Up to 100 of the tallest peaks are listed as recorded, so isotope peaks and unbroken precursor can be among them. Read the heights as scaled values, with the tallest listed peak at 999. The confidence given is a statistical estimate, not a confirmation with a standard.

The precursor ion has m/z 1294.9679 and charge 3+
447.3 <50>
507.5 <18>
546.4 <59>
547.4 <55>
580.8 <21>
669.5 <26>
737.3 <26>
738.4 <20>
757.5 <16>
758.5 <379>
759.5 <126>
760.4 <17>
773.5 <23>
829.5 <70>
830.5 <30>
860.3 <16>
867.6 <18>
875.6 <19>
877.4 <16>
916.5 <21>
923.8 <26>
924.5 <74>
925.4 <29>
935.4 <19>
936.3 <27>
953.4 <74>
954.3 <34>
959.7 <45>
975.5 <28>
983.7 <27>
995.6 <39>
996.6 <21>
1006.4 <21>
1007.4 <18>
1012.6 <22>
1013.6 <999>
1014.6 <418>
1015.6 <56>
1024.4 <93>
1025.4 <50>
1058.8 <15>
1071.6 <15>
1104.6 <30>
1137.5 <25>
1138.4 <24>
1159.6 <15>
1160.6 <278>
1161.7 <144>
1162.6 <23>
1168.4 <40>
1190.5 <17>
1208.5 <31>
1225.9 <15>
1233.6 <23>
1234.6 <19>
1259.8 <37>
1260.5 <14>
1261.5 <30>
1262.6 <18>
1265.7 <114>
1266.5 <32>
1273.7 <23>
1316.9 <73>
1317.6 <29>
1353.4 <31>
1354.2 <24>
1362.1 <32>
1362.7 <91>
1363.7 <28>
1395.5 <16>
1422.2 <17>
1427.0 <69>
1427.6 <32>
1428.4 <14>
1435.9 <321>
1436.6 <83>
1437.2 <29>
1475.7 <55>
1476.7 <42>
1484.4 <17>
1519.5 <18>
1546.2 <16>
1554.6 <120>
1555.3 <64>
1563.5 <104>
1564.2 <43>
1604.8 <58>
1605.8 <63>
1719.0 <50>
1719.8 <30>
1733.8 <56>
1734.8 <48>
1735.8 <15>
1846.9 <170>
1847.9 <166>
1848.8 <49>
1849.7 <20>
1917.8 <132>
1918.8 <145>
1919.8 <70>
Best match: [+229.1629]-IGFPETTEEELEEIASENSDC[+57.0215]IFPSAPDVK[+229.1629]A
Certainty: very strong
Mods: a TMT 6/10/11-plex tag on the N-terminus, carbamidomethylation on C21 and a TMT 6/10/11-plex tag on K30; Elemental formula: C164[13C]8H266N36[15N]2O61S; Cleavages seen: 18 of 30; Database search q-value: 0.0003; Species: Homo sapiens; Precursor neutral mass: 3881.882 Da; Residues whose order the peaks leave open: I1-E5, S16-C21, P27-D28, K30-A31
Fragment ions: y8 1013.6; y8 13C 1014.6; y5 758.5; b23++ 1435.9; y9 1160.6; b14 1846.9; b14 13C 1847.9; b15 13C 1918.8; y9 13C 1161.7; b15 1917.8; y5 13C 759.5; b26-H2O++ or b26-NH3++ 1554.6; b26++ 1563.5; b10 1362.7; y6 829.5; b12 13C 1605.8; y3 546.4; b12 1604.8; b13 1733.8; b11 1475.7; b29++ 1719.0; y2 447.3; b13 13C 1734.8; b15++ 959.7; b11 13C 1476.7; y8-H2O 995.6; b22++ 1362.1; b8 1104.6; y6 13C 830.5; b10 13C 1363.7; b7 975.5; y16++ 983.7; y10 1273.7; b5 773.5; b9 1233.6; y9++ 580.8; y7 916.5; b9 13C 1234.6

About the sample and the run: Sample: Homo sapiens. Conditions of this sample: fraction: 18. Peptides were generated by digestion with trypsin. Acquired on Orbitrap Fusion Lumos with CID. Fragment masses are of low resolution, good to about 0.5 m/z.